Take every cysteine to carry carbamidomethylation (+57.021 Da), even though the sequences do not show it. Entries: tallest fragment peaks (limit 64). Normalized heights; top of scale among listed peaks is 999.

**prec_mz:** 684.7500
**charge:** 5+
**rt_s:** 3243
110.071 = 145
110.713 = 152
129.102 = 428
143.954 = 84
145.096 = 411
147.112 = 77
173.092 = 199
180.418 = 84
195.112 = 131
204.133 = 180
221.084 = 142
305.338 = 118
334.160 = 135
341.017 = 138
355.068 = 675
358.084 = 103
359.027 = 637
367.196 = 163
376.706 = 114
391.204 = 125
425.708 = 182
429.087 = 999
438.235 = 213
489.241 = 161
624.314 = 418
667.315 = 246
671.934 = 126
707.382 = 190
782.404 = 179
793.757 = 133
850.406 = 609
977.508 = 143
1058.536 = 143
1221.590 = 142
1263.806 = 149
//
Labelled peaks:
147.112 y(1) +K
204.133 y(2) +G
367.196 y(3) +Y
438.235 y(4) +A
624.314 y(5) +W
850.406 y(7) +PE
425.708 y(7)^2+
1221.590 y(10) +EIE
129.102 a(1)
Best candidate: [Carbamyl]-IRGWDEALLTMSKGEKARLEIEPEWAYGK (prob. 0.90)
Calculated monoisotopic mass: 3418.7344 Da; Precursor error: -6.1 ppm; Explained intensity: 29%; Source protein: Peptidyl-prolyl cis-trans isomerase FKBP3 (FKBP3, Q00688); Position in protein: 172-200; Taxon: Homo sapiens; Order not shown by the fragments: I1-L19, E20-E22, P23-E24

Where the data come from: Sample from Homo sapiens. How were the ions fragmented? By HCD.